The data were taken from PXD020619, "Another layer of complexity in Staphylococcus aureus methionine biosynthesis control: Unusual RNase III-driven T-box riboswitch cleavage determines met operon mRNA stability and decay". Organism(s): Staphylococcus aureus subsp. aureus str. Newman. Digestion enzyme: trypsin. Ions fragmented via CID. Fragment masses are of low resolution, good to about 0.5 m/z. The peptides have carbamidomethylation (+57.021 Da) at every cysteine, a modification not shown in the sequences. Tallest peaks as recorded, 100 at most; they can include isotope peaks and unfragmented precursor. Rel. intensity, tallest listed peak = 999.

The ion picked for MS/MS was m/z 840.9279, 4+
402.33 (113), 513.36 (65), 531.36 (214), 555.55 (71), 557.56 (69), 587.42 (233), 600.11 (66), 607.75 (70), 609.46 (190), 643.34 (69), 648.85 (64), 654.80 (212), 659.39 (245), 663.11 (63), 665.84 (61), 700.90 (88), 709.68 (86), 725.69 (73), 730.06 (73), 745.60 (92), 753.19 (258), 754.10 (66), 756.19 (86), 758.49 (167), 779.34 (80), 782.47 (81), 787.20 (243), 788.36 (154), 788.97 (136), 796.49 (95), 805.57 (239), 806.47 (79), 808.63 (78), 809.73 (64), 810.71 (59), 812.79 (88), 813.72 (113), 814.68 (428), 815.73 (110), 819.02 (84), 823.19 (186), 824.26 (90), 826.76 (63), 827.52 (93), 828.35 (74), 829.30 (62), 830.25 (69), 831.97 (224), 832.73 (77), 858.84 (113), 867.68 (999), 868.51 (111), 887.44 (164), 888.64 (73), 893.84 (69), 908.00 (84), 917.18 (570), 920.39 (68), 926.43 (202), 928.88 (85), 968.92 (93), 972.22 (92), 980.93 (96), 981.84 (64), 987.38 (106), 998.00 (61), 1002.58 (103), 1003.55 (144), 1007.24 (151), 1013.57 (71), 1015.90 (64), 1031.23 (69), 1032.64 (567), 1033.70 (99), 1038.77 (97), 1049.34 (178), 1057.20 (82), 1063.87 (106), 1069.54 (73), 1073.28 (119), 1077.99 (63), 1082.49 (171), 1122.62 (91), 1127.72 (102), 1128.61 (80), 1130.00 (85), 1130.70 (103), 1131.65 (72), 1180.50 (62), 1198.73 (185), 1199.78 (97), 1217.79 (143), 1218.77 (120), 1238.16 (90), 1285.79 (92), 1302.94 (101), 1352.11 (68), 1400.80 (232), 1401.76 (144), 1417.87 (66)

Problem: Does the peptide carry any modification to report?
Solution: No, none to report.

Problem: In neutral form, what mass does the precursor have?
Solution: 3359.682 Da, which is the difference m/z − 1.00728 multiplied by 4.

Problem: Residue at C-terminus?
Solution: Arginine [R].

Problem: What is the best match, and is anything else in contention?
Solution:
#1 SETIRPELSNASDKVASASSLSQDEVKELNR, probability 0.99

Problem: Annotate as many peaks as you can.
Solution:
m/z 402.33: y3
m/z 531.36: y4
m/z 659.39: y5
m/z 758.49: y6
m/z 887.44: y7
m/z 1002.58: y8
m/z 1130.70: y9
m/z 1217.79: y10
m/z 609.46: y10++
m/z 1417.87: y12
m/z 831.97: y15++
m/z 867.68: y16++
m/z 917.18: y17++
m/z 980.93: y18++
m/z 1038.77: y19++
m/z 1082.49: y20++
m/z 745.60: y21+++
m/z 587.42: b5
m/z 926.43: b8
m/z 1013.57: b9
m/z 1127.72: b10
m/z 1198.73: b11
m/z 1285.79: b12
m/z 1400.80: b13
m/z 700.90: b13++
m/z 814.68: b15++
m/z 928.88: b18++
m/z 513.36: y4-H2O
m/z 796.49: b7-NH3
m/z 805.57: b15-H2O++
m/z 1007.24: b20-H2O++
m/z 1128.61: b10 M+1
m/z 1131.65: y9 M+1
m/z 1199.78: b11 M+1
m/z 1218.77: y10 M+1
m/z 1401.76: b13 M+1

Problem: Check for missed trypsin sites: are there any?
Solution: The peptide has 2, after K14 and K27.

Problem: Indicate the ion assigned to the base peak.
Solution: The ion y16++ gives the peak at m/z 867.68; it corresponds to the last 16 residues (ASASSLSQDEVKELNR), charge 2+.